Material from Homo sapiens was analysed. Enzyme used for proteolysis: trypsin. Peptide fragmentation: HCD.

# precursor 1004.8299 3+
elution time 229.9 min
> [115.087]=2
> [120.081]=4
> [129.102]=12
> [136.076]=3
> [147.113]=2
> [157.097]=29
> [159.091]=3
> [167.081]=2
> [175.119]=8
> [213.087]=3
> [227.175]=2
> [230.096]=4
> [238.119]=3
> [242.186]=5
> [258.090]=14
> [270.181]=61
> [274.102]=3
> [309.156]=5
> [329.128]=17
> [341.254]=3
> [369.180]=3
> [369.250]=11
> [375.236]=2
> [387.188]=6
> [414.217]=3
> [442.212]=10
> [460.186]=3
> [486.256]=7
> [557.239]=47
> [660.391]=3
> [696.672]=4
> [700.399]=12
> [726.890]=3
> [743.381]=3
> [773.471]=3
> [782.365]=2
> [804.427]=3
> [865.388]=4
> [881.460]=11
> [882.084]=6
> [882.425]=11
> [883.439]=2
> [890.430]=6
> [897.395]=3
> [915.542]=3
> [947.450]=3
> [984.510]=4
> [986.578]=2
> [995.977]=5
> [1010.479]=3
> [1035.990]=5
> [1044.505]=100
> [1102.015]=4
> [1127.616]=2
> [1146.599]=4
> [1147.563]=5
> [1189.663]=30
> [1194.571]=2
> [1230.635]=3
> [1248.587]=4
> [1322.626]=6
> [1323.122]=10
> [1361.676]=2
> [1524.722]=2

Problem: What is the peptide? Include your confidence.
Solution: (carb)-LLVPC(cam)ALDPPNPNC(cam)YVC(cam)ASKPEVTVR (confidence 99%)

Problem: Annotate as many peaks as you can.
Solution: a1 129.102, Y immonium 136.076, b1 157.097, y1 175.119, internal DP 213.087, internal PC(cam)-28 230.096, a2 242.186, internal PC(cam) 258.090, b2 270.181, internal PPN 309.156, internal PC(cam)A 329.128, a3 341.254, b3 369.250, y3 375.236, internal PC(cam)AL 442.212, internal C(cam)ALD 460.186, internal PC(cam)ALD 557.239, y6 700.399, y23(3+) 882.084, y23(3+) M+1 882.425, y15(2+) 890.430, y16(2+) 947.450, y17(2+) 995.977, y18-17(2+) 1035.990, y18(2+) 1044.505, y19(2+) 1102.015, y10 1146.599, y23(2+) 1322.626, y23(2+) M+1 1323.122